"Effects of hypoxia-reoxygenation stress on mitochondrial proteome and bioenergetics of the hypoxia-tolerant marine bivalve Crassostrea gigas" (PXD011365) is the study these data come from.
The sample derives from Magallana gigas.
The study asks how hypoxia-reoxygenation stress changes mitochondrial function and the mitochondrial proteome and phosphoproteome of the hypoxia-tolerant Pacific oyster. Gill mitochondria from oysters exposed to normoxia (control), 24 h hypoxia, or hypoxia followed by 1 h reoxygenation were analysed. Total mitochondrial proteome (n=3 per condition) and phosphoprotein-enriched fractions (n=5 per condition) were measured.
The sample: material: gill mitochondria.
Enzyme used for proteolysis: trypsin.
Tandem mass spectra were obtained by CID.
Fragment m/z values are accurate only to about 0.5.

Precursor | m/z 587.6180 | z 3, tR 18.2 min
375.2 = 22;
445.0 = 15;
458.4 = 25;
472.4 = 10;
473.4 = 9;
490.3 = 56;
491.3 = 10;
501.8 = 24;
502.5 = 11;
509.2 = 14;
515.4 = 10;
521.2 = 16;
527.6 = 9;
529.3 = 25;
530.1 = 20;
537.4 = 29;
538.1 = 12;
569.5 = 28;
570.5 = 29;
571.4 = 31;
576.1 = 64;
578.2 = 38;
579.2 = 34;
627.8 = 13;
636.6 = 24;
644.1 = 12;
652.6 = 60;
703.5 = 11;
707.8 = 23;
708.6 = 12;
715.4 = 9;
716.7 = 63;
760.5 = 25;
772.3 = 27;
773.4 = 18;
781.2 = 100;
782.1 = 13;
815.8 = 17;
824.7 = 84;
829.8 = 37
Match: LSEQETANKGNVDAER
Probability correct: 99%
Backbone bonds with an ion: 10 of 15; Order taken from the database: E5-T6, A7-N8, N11-V12, A14-R16
What each peak is: 375.2 -> y3+ +AER; 490.3 -> y4+ +D; 703.5 -> y6+ +NV; 760.5 -> y7+ +G; 445.0 -> y8++ +K; 537.4 -> y10++ +AN; 652.6 -> y12++ +ET; 716.7 -> y13++ +Q; 781.2 -> y14++ +E; 824.7 -> y15++ +S; 458.4 -> b4+; 636.6 -> b12++; 491.3 -> y4+ iso1